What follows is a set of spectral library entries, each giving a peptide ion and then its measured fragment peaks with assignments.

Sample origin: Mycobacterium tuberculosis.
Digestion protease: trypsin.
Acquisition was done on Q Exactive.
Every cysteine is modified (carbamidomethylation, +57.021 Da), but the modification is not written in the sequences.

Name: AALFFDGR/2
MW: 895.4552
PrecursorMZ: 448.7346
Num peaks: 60
110.072 13
112.087 11 R-NH3 immonium
115.087 22 a2
120.082 32 F immonium
124.865 8
129.102 14
130.065 16
130.086 8
136.075 14
141.889 8
143.081 15 b2
143.118 18
147.113 10
158.092 12 y1-NH3
159.091 18
159.112 9
169.096 9
171.111 10
175.119 62 y1
183.149 20
183.271 7
199.180 11
210.933 9
211.143 13
213.619 65
216.097 10
218.151 13
227.177 11
232.139 43 y2
233.163 11
246.154 9
256.168 10 b3
259.143 11
272.134 31
276.164 9
302.111 9
305.001 14
312.223 9
361.021 9
362.025 17
381.214 9
385.257 25
389.251 49
445.214 17
473.205 100
494.236 27 y4
502.334 42
579.202 8
595.397 19
641.315 37 y5
642.310 17
644.394 8
672.447 54
673.439 12
726.347 20
727.336 9
754.369 12
785.082 8
796.397 10
833.267 10
Probability correct: 99%

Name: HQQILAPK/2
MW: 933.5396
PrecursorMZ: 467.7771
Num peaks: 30
102.055 24
110.071 93 H immonium
112.088 21
129.103 40 y1-H2O
143.118 18
147.113 36 y1
153.710 14
167.093 19
175.118 63
199.072 21
207.849 18
213.874 28
213.897 87
215.139 26
216.097 34
226.155 36 y2-H2O
244.094 22
244.163 100 y2
266.124 37 b2
272.173 53
376.174 26 b3-H2O
394.185 22 b3
411.246 22
428.276 22
507.276 25 b4
526.278 25
614.090 16
620.346 27 b5
673.345 25
691.369 23
Probability correct: 99%

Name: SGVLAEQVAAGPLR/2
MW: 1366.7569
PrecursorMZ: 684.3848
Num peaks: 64
102.055 15 E immonium
120.081 99
127.087 15
129.102 66
136.075 31
147.113 22
157.098 15
158.092 13 y1-NH3
159.076 17
169.098 16
169.133 19
171.113 15
175.120 68 y1
183.112 16
185.128 17
186.087 20
187.072 18
187.143 18
197.129 15
199.108 24
200.140 22
201.123 19
212.102 13
213.087 15
215.101 19
215.139 16
219.148 78
225.045 13
226.118 24 b3-H2O
232.142 24
239.095 16
244.094 17
244.127 75 b3
247.144 31
267.143 18
282.142 17
304.167 21
359.027 34
425.247 13 y4-NH3
429.086 17
439.224 13
442.284 14 y4
467.293 18
513.315 20 y5
584.354 33 y6
620.312 17
632.309 13
637.325 100
692.580 17
712.427 22
729.361 31
745.156 14
750.425 23
774.400 14
800.368 18
811.470 30 y8
871.430 15
935.488 51
940.516 45 y9
1011.525 43
1012.562 15
1064.534 15
1121.554 80
1124.650 26 y11
Probability correct: 99%

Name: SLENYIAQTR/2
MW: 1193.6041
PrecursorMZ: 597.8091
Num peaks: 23
101.072 15 Q immonium
102.055 14 E immonium
136.075 20 Y immonium
173.127 100 a2
175.118 17 y1
176.686 12
187.071 14
187.669 14
189.773 12
201.122 35 b2
213.387 81
213.414 27
244.131 18
264.403 12
274.188 15
276.168 13 y2
305.785 13
475.266 40 y4
588.347 36 y5
699.439 13
865.467 30 y7
994.473 30
1109.974 14
Probability correct: 99%

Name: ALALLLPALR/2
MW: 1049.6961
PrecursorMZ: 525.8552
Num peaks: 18
105.272 24
109.977 26
120.082 54
123.044 24
133.087 89
147.038 26
150.973 24
157.134 86 a2
175.118 64 y1
185.128 100 b2
210.149 32
256.164 59 b3
439.264 30 y4-NH3
456.288 79 y4
569.377 39 y5
682.459 47 y6
795.553 40 y7
866.562 45
Probability correct: 99%